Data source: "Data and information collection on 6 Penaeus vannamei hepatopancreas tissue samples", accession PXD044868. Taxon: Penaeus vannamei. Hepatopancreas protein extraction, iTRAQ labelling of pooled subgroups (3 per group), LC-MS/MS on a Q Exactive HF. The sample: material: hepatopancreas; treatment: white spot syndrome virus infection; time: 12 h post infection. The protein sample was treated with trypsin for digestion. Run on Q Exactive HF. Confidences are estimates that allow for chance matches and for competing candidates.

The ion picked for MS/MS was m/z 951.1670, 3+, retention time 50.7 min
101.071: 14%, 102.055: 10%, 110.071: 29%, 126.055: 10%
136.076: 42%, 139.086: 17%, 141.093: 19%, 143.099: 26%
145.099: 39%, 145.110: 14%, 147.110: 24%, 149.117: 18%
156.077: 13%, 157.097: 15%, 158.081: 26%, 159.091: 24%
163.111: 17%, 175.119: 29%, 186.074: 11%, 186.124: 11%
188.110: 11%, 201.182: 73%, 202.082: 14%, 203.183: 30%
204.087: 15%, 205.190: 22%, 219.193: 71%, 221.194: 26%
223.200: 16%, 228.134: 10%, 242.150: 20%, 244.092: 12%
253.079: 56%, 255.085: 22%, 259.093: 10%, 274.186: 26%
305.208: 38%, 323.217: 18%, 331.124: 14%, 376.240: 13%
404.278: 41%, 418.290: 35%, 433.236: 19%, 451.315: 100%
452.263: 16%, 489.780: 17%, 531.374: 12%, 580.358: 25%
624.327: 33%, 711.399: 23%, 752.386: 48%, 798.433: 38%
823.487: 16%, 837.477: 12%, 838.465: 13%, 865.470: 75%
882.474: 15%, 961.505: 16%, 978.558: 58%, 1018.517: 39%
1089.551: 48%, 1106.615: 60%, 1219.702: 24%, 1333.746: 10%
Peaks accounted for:
451.315 → y1
580.358 → y2
711.399 → y3
798.433 → y4
961.505 → y5
1018.517 → y6
1089.551 → y7
624.327 → b3
752.386 → b4
865.470 → b5
978.558 → b6
1106.615 → b7
1219.702 → b8
1333.746 → b9
837.477 → a5
228.134 → int(VAG)
331.124 → int(NSE)
101.071 → immonium Q
102.055 → immonium E
136.076 → immonium Y
Sequences that fit: {"[iTRAQ8plex]-FGDQILQINSENVAGYSMEK[iTRAQ8plex]": "99%"}
Modified residues: an iTRAQ 8-plex tag on the N-terminus and an iTRAQ 8-plex tag on K20
Chemical formula: C111[13C]14H199N31[15N]2O40S
Calculated mass: 2850.4683 Da
Precursor error: +3.8 ppm
Matched intensity: 41%
Cleavages seen: 14 of 19
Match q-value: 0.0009
Order not fixed by the main ion series: F1-D3, S10-V13